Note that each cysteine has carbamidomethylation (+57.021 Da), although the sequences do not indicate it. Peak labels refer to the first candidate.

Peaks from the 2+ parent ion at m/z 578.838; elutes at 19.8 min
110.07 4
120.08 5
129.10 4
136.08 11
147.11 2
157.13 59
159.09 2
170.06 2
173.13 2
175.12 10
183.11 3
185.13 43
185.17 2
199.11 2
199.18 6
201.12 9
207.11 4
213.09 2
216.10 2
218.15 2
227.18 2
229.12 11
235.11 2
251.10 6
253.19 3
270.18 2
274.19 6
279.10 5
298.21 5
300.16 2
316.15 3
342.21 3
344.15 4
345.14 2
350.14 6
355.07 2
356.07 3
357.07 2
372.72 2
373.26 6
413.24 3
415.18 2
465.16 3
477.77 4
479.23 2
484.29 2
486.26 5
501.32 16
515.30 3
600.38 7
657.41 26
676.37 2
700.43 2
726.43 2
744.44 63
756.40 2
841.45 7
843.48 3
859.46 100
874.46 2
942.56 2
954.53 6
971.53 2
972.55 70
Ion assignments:
  157.13 a2
  175.12 y1
  185.13 b2
  199.18 int. LL-CO
  201.12 int. LD-CO
  227.18 int. LL
  229.12 int. LD
  274.19 y2
  298.21 b3
  316.15 int. LDS
  342.21 int. LLD
  372.72 y7 2+
  373.26 y3
  413.24 b4
  477.77 y9-H2O 2+
  484.29 y4-NH3
  501.32 y4
  600.38 y5
  657.41 y6
  726.43 y7-H2O
  744.44 y7
  841.45 y8-H2O
  859.46 y8
  954.53 y9-H2O
  972.55 y9
Candidate: ALLDSGVQVVR
Reliability: very high
Modifications: none; Elemental formula: C50H89N15O16; Theoretical neutral mass: 1155.6612 Da; Intensity explained: 80%; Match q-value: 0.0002; Source protein: Lipoprotein, putative (VC_1195, Q9KSR1); Position in protein: 93-103; Protein's organism: Vibrio cholerae

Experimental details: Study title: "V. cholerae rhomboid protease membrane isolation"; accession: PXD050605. The sample was sourced from Vibrio cholerae O1 biovar El Tor str. N16961. Cells lysed by French Press, membranes pelleted by ultracentrifugation, SDS-PAGE gel cut into 10 bands, in-gel trypsin digestion, nanoLC-MS/MS on Orbitrap Fusion Lumos, data-dependent acquisition. Sample details: strain: N16961; material: membrane fraction; fraction: gel band 10. Protease used: trypsin. Acquired on Orbitrap Fusion Lumos.